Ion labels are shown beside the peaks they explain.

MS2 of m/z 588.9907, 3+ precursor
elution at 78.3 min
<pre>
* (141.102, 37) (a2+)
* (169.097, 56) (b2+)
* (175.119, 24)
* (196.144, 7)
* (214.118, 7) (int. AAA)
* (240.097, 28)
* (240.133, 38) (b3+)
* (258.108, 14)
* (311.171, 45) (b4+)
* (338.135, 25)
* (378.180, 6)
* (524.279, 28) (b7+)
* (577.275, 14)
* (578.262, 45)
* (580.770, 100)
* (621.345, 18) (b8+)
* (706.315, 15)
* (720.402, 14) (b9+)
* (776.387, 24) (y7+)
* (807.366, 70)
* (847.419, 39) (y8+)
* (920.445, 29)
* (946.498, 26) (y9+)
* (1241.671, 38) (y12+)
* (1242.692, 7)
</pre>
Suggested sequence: PAAAAAAPVVVAAGDRTEK
Estimated confidence: very high
PTMs: none
Molecular formula: C76H129N23O25
Monoisotopic mass: 1763.9530 Da
Error: -1.5 ppm
Intensity explained: 49%
Backbone bonds with an ion: 9 of 18
Protein's organism: Pseudomonas putida
Neutral mass: 1763.950 Da
Order taken from the database: P1-A2, A13-K19

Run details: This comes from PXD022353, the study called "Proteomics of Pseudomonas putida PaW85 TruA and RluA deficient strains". This one is from Pseudomonas putida KT2440. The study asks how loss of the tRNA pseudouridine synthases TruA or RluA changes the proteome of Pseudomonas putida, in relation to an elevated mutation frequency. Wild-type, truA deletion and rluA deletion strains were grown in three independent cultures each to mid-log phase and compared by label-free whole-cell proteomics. The digest was prepared with trypsin. Measured on LTQ Orbitrap XL.